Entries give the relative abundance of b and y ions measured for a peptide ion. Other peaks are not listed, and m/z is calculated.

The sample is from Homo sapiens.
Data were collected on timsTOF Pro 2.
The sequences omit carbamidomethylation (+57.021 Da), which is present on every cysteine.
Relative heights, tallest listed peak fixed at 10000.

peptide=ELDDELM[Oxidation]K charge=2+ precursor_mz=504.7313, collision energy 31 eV
294.148 : 7090 <y2>
407.232 : 7241 <y3>
536.275 : 5674 <y4>
651.302 : 7017 <y5>
715.314 : 2537 <b6>
766.329 : 10000 <y6>
879.413 : 6416 <y7>

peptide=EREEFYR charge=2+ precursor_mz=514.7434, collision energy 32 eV
286.151 : 4614 <b2>
338.182 : 6089 <y2>
415.194 : 4231 <b3>
485.251 : 3525 <y3>
544.236 : 9614 <b4>
614.293 : 4744 <y4>
691.305 : 3269 <b5>
743.336 : 10000 <y5>
854.368 : 577 <b6>

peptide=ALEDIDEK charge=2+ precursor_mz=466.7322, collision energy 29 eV
276.155 : 7905 <y2>
391.182 : 7793 <y3>
504.266 : 10000 <y4>
542.282 : 9536 <b5>
619.293 : 9536 <y5>
657.309 : 6279 <b6>
748.336 : 8022 <y6>
786.352 : 8374 <b7>
861.420 : 5234 <y7>